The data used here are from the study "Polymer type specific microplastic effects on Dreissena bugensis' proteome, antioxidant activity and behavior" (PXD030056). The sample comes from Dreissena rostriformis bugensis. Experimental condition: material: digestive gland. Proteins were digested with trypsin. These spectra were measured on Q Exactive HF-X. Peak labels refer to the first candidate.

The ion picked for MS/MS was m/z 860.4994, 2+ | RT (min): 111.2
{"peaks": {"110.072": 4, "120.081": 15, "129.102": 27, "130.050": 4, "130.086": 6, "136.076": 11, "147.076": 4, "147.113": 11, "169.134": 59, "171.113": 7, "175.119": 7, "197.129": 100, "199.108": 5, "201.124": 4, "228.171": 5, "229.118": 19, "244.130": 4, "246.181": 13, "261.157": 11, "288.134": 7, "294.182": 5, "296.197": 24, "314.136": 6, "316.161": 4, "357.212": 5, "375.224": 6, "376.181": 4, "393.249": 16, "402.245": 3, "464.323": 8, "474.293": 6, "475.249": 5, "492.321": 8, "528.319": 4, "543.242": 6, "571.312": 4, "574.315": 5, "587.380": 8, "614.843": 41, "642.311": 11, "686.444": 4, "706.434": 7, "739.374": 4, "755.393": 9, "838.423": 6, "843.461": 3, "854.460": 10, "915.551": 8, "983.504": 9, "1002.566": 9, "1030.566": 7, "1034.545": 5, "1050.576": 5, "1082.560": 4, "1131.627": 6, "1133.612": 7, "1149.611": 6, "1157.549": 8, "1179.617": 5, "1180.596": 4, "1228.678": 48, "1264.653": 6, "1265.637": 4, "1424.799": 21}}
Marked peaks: y1-18 129.102, y1-17 130.086, y1 147.113, a2 169.134, internal PT-28 171.113, b2 197.129, internal PT 199.108, internal VE-28 201.124, y2-18 228.171, internal VE 229.118, y2 246.181, internal PVP 294.182, b3 296.197, internal PTD 314.136, y3-18 357.212, y3 375.224, b4 393.249, a5 464.323, y4 474.293, b5 492.321, internal PTDTQ 543.242, y5 587.380, y11^2+ 614.843, internal PTDTQV 642.311, y6 686.444, y8 915.551, b10 1034.545, y10 1131.627, b11 1133.612, y11 1228.678, y13 1424.799
Candidate sequences:
1. VPVPVPTDTQVLVEVK, 99%
Error: +1.4 ppm; Intensity explained: 71%; Cleavages seen: 12 of 15; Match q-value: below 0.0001; Neutral mass: 1718.984 Da